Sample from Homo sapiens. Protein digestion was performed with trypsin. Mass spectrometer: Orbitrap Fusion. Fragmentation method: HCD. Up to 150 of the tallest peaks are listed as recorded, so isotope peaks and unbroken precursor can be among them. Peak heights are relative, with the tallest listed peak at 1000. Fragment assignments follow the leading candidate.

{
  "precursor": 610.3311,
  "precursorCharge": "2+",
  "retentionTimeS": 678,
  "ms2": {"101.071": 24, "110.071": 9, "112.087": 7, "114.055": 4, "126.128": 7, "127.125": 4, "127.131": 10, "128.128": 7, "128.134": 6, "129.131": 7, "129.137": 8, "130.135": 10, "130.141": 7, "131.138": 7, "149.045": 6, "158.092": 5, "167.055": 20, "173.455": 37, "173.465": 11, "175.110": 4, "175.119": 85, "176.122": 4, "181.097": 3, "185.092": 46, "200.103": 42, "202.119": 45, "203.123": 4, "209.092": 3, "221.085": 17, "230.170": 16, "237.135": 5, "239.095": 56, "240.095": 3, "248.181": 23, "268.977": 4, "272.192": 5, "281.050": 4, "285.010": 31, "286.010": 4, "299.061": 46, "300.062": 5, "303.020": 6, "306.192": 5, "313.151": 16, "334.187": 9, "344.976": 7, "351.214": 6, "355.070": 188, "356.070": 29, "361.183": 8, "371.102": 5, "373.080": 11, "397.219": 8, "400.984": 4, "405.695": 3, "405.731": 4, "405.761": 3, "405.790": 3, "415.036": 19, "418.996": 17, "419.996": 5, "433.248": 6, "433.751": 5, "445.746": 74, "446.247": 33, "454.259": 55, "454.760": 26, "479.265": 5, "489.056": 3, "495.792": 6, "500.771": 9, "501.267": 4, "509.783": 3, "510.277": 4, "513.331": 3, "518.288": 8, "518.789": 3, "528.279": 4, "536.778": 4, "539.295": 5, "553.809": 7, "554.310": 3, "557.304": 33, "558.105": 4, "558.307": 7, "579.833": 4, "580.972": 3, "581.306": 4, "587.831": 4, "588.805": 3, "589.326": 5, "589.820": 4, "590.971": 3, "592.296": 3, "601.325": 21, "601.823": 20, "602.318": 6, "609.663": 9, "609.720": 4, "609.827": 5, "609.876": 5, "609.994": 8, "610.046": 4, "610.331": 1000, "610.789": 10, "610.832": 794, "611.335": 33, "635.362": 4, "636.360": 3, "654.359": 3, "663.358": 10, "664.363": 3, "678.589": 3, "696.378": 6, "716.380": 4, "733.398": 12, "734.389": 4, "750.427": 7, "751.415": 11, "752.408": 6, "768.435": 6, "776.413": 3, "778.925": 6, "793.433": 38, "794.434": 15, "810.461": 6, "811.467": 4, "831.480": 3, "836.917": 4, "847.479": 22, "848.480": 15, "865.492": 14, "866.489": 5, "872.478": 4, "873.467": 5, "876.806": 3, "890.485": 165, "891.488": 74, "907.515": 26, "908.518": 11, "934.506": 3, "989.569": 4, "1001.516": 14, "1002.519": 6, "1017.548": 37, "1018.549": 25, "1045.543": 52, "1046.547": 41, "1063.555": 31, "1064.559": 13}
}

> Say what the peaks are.
- immonium Q, 101.071
- immonium R-NH3, 112.087
- b1, 114.055
- reporter ion, 126.128
- reporter ion, 127.125
- reporter ion, 127.131
- reporter ion, 128.128
- reporter ion, 128.134
- reporter ion, 129.131
- reporter ion, 129.137
- reporter ion, 130.135
- reporter ion, 130.141
- reporter ion, 131.138
- y1-NH3, 158.092
- y1, 175.119
- y1 isotope, 176.122
- b2, 185.092
- int(AQ), 200.103
- b3, 313.151
- int(PPR), 351.214
- y3, 361.183
- y7-NH3++, 397.219
- y7++, 405.731
- y8-NH3++, 445.746
- y8-NH3++ isotope, 446.247
- y8++, 454.259
- y8++ isotope, 454.760
- y9++, 518.288
- y9++ isotope, 518.789
- y5-H2O, 539.295
- y10++, 553.809
- y10++ isotope, 554.310
- y5, 557.304
- y5 isotope, 558.307
- p-H2O++, 601.325
- p-H2O++ isotope, 601.823
- p-H2O++ 2nd isotope, 602.318
- p++, 610.331
- p++ isotope, 610.832
- p++ 2nd isotope, 611.335
- a6, 635.362
- a6 isotope, 636.360
- b6, 663.358
- b6 isotope, 664.363
- y6-NH3, 696.378
- y7-NH3, 793.433
- y7-NH3 isotope, 794.434
- y7, 810.461
- y7 isotope, 811.467
- y8-NH3, 890.485
- y8-NH3 isotope, 891.488
- y8, 907.515
- y8 isotope, 908.518
- a10, 1017.548
- a10 isotope, 1018.549
- b10, 1045.543
- b10 isotope, 1046.547

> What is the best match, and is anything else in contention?
[Acetyl]-AAQPPRPVGER
Probability: 0.99

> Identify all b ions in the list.
b1, b2, b3, b6 and b10.

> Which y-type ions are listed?
y1, y3, y5, y7, y8, y9 and y10.

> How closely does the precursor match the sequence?
Computed m/z 610.3307, giving +0.6 ppm error.